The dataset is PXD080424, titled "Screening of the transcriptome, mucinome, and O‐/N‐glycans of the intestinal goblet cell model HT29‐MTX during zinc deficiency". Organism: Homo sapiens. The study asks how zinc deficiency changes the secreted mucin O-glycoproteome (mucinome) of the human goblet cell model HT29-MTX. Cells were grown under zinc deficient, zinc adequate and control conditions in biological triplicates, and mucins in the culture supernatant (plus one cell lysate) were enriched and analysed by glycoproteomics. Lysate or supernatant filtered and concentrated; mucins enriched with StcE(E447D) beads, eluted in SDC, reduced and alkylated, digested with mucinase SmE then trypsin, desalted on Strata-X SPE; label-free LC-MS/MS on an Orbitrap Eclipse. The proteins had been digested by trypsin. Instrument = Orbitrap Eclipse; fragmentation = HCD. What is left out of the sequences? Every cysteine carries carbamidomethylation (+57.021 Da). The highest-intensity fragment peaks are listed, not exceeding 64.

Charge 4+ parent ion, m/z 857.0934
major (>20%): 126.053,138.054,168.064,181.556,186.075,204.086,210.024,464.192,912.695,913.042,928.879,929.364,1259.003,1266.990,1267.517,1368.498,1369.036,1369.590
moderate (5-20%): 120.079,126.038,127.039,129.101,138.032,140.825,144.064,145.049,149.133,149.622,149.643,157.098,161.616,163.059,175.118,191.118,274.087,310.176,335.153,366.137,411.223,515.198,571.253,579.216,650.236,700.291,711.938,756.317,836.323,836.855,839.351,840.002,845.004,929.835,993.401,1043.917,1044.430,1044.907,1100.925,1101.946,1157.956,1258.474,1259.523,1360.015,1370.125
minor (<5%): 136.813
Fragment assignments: 120.079 -> immonium F, 138.054 -> ox HexNAc fragment, 144.064 -> ox HexNAc fragment, 168.064 -> ox HexNAc-2H2O, 175.118 -> y1, 186.075 -> ox HexNAc-H2O, 191.118 -> a2, 204.086 -> ox HexNAc, 335.153 -> y2, 366.137 -> ox HexHexNAc, 464.192 -> y3, 579.216 -> y4, 756.317 -> y12++, 836.323 -> y13++, 845.004 -> Y0+++, 912.695 -> Y1+++, 928.879 -> y15++, 993.401 -> y16++, 1043.917 -> y17++, 1100.925 -> y18++, 1157.956 -> y19++
Peptide: FAN(HexNAc2Hex3)NTEGQCGTCTNDRKDECR [0.90]
Calculated monoisotopic mass: 3424.3348 Da
Precursor mass error: +2.8 ppm
Explained intensity: 42%
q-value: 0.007
Measured neutral mass: 3424.344 Da
Order not shown by the fragments: F1-A2, G7-Q8, G10-K17